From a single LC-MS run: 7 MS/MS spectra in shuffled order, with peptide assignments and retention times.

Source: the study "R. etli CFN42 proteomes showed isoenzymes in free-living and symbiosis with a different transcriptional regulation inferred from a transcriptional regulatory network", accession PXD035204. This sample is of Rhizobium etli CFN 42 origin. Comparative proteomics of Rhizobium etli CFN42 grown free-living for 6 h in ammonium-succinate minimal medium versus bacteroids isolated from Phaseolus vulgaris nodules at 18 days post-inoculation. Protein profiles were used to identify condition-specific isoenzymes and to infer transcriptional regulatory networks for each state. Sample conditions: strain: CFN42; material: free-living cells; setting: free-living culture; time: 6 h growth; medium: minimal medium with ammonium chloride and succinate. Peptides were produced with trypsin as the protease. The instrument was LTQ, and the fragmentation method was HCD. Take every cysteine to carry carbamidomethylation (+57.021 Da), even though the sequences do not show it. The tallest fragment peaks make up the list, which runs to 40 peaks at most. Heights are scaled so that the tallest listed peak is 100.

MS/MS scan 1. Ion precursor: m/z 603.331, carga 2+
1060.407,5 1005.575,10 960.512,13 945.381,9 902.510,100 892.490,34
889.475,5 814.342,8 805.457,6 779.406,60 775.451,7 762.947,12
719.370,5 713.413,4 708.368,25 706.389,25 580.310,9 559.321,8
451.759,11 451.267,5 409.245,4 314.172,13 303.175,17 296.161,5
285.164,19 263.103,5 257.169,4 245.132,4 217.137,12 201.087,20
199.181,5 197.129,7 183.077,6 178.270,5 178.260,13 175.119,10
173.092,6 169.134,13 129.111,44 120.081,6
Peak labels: 173.092: a2, 175.119: y1, 183.077: b2-H2O, 201.087: b2, 296.161: b3-H2O, 314.172: b3, 409.245: b4-H2O, 451.267: y3, 580.310: y4, 708.368: y5, 779.406: y6, 892.490: y7, 1005.575: y8
Assignment: EALLAQEYLR
Confidence: very strong
Also possible: nothing close
Eluted at 115.4 min

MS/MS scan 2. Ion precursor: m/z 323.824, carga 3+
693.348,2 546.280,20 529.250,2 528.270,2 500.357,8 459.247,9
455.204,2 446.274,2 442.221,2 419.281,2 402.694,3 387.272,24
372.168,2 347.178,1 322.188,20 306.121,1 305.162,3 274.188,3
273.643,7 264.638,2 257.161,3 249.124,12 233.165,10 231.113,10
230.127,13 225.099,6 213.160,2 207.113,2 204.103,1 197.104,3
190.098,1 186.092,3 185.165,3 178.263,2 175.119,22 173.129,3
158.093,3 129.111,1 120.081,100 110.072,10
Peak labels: 110.072: imm(H), 120.081: imm(F), 158.093: y1-NH3, 175.119: y1, 197.104: int. SH-CO, 225.099: int. SH, 230.127: y3²⁺, 249.124: a2, 264.638: y4-H2O²⁺, 273.643: y4²⁺, 305.162: y2-NH3, 322.188: y2, 347.178: y5²⁺, 372.168: int. FSH, 402.694: y6-H2O²⁺, 442.221: y3-NH3, 459.247: y3, 528.270: y4-H2O, 529.250: y4-NH3, 546.280: y4, 693.348: y5
Assignment: FEFSHFR
Confidence: very strong
Also possible: nothing close
Eluted at 75.2 min

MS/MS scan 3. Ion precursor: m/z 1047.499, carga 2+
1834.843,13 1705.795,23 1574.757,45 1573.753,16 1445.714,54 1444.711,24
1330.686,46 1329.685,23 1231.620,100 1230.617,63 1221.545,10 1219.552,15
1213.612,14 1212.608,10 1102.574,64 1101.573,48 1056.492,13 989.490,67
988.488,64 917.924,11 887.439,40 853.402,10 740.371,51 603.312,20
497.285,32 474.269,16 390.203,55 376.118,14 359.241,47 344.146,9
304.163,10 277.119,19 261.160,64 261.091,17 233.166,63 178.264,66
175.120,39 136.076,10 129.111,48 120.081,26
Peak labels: 120.081: imm(F), 175.120: y1, 233.166: a2, 261.091: int. EM, 261.160: b2, 277.119: int. FE, 344.146: int. EDV, 359.241: y3, 376.118: int. MED, 390.203: b3, 474.269: y4, 603.312: y5, 740.371: y6, 887.439: y7, 988.488: y8, 989.490: y8 isotope, 1101.573: y9, 1102.574: y9 isotope, 1212.608: y10-H2O, 1213.612: y10-H2O isotope, 1230.617: y10, 1329.685: y11, 1444.711: y12, 1573.753: y13
Assignment: LFEMEDVELTFHEDALR
Confidence: very strong
Also possible: nothing close
Eluted at 161.9 min

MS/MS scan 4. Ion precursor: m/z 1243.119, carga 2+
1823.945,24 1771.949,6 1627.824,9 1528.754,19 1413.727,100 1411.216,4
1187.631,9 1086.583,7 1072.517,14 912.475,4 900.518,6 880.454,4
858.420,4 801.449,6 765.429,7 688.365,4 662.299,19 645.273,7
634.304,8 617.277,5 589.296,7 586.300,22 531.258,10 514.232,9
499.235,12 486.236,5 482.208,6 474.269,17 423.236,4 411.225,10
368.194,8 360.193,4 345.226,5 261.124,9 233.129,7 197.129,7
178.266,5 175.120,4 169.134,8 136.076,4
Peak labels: 136.076: imm(Y), 169.134: int. PV-CO, 175.120: y1, 197.129: int. PV, 233.129: a2, 261.124: b2, 345.226: y3, 360.193: b3, 368.194: int. PVGN, 411.225: int. PVVD, 474.269: y4, 499.235: int. PVGNM, 514.232: b5-NH3, 531.258: b5, 589.296: y5, 634.304: a6, 645.273: b6-NH3, 662.299: b6, 688.365: y6, 801.449: y7, 858.420: b8, 900.518: y8, 912.475: y17²⁺, 1072.517: b10, 1086.583: y10, 1187.631: y11, 1413.727: y13, 1528.754: y14, 1627.824: y15, 1823.945: y17
Assignment: YPVGNMPVVDPETGEVLVDELGR
Confidence: very strong
Also possible: nothing close
Eluted at 173.7 min

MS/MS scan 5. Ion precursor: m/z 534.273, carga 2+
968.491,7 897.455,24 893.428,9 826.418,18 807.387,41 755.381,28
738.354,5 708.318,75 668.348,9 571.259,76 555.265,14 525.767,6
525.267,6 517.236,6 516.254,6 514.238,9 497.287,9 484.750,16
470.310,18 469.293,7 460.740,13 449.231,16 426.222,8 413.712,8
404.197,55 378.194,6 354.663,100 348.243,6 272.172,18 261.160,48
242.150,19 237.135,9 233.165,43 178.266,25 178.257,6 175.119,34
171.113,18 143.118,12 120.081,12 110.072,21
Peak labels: 110.072: imm(H), 120.081: imm(F), 175.119: y1, 233.165: a2, 237.135: int. VH, 261.160: b2, 354.663: y6²⁺, 404.197: y7²⁺, 460.740: y8²⁺, 469.293: a4, 497.287: b4, 514.238: y4, 525.267: precursor-H2O²⁺, 525.767: precursor-H2O²⁺ isotope, 571.259: y5, 708.318: y6, 807.387: y7, 893.428: b8
Assignment: FLVHGSHDR
Confidence: very strong
Also possible: nothing close
Eluted at 30.5 min

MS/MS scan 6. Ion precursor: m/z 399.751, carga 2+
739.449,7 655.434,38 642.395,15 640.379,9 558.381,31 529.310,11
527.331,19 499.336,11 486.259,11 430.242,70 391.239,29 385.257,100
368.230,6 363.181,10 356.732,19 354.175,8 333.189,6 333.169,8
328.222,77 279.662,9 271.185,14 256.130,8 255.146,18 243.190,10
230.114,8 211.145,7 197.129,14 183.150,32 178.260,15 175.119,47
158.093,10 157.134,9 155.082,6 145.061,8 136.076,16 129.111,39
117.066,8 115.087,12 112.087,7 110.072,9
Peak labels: 112.087: imm(R-NH3), 158.093: y1-NH3, 175.119: y1, 255.146: y2-NH3, 368.230: y3-NH3, 385.257: y3, 391.239: precursor-NH3²⁺, 499.336: a5, 527.331: b5, 529.310: y5, 642.395: y6
Assignment: RLSGLPR
Confidence: very strong
Also possible: nothing close
Eluted at 38.0 min

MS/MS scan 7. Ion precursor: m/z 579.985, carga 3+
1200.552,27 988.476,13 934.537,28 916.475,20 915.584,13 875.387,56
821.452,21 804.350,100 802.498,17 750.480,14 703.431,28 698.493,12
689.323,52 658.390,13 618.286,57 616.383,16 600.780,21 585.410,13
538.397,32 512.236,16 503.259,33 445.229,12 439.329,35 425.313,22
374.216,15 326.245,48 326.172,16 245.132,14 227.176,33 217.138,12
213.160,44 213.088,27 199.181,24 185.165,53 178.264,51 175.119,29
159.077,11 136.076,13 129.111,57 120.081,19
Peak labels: 175.119: y1, 185.165: a2, 199.181: int. LI-CO, 213.088: int. PD, 213.160: b2, 227.176: int. LI, 326.172: int. PDI, 326.245: b3, 374.216: y3, 425.313: int. VLIV, 439.329: b4, 503.259: y4, 512.236: int. PDIAD, 538.397: b5, 600.780: y11²⁺, 618.286: y5, 689.323: y6, 750.480: b7, 804.350: y7, 875.387: y8, 988.476: y9, 1200.552: y11
Assignment: LVLIVPDIADADEQAR
Confidence: very strong
Also possible: nothing close
Eluted at 161.3 min